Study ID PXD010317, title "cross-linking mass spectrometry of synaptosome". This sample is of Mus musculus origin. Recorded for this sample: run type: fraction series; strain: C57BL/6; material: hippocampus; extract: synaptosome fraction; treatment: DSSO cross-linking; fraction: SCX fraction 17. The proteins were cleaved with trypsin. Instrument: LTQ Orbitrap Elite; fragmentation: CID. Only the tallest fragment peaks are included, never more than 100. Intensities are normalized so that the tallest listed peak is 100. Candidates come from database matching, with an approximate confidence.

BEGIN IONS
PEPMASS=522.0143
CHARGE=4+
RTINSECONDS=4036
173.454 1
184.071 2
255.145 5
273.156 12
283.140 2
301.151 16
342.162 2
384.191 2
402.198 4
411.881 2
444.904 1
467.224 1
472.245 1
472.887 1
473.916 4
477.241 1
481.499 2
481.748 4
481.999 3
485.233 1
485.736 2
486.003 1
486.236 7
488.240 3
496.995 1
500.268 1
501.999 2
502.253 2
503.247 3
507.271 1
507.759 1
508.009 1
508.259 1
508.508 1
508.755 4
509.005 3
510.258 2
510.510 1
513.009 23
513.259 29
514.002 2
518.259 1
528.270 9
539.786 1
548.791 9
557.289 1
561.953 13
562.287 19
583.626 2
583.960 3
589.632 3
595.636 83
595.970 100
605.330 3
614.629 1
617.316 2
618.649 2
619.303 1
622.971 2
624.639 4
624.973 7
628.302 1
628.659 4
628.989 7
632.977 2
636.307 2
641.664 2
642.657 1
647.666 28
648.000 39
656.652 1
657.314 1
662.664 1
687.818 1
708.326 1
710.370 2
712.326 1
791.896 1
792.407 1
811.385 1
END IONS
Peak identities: y5 605.330 | y9++ 500.268 | y10++ +P 548.791 | y11++ +H 617.316 | y11+++ 411.881 | y12+++ +V 444.904 | y13++ +S 710.370 | y13+++ 473.916 | y14++ +Y 791.896 | y14+++ 528.270 | y15+++ +T 561.953 | y16+++ +T 595.636 | y17+++ +V 628.659 | y18+++ +G 647.666 | y18++++ 486.003 | y19++++ +S 507.759 | b4 301.151 | b5 +T 402.198 | b6 +T 503.247 | y10-H2O++ 539.786 | b3-H2O 184.071 | b4-H2O 283.140 | b5-H2O 384.191 | b6-H2O 485.233 | b10-H2O++ 486.236 | a4 273.156 | internal HSEL 467.224 | y19++++ isotope 508.009 | y19++++ 2nd isotope 508.259 | y19++++ 3rd isotope 508.508 | y15+++ isotope 562.287 | y16+++ isotope 595.970 | y17+++ isotope 628.989 | y18+++ isotope 648.000
Candidates, best first:
- GSGVTTYSVHPGTVHSELTR - high, 99%
Mods: none
Theoretical neutral mass: 2084.0287 Da
Error: -0.3 ppm
Explained intensity: 73%
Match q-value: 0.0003